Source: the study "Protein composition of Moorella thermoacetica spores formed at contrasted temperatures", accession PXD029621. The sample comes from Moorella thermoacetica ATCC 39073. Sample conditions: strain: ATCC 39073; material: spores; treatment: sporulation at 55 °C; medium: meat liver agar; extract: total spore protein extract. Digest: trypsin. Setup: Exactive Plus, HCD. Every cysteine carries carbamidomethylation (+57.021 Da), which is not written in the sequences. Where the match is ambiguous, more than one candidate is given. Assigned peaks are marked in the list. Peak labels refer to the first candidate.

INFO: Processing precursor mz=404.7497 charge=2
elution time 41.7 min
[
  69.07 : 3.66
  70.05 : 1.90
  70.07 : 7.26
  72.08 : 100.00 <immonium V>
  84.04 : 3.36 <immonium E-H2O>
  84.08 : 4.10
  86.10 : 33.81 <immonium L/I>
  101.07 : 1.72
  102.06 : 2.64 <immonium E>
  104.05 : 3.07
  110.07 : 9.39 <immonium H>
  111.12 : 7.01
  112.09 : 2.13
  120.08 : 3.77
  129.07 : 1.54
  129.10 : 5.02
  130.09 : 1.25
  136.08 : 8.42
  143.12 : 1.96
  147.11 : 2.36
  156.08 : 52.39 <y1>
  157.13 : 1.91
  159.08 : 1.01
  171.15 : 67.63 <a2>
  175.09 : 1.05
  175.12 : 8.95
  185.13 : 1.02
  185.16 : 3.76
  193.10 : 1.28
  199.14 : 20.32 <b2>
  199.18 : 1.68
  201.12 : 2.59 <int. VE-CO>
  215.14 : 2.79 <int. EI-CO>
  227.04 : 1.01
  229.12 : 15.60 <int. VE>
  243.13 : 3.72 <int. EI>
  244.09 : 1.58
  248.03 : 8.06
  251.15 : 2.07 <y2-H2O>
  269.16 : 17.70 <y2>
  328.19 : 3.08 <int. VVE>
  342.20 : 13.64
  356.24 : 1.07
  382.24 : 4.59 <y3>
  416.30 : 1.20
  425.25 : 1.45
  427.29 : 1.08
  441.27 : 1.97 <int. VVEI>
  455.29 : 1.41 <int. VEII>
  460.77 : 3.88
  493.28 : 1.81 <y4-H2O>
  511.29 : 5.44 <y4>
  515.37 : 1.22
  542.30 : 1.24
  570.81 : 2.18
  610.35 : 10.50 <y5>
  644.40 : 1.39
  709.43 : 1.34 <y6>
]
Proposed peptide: VVVEIIH (0.99)
Modified residues: none
Elemental formula: C38H65N9O10
Mass error: -0.7 ppm
Backbone bonds with an ion: 6 of 6
Measured neutral mass: 807.485 Da
Likely also present: VLENIEVLKR, charge 3, m/z 404.91; its peaks: y1 = 175.12; b3 = 342.20; y3 = 416.30; y4 = 515.37; y5 = 644.40